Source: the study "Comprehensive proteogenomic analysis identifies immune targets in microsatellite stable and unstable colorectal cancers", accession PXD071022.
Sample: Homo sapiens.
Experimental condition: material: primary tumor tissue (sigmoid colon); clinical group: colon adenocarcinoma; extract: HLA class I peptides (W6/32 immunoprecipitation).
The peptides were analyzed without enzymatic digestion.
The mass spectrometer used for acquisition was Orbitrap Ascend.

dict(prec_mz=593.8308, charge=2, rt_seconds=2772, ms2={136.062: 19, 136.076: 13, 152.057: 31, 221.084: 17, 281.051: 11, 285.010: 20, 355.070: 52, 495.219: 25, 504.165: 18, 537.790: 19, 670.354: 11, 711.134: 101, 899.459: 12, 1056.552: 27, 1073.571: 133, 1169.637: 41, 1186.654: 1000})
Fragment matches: b6 (670.35), b8 +TQ (899.46), precursor (1186.65)
Candidates, best first:
* REAEALTQRL	60%
Observed mass: 1185.647 Da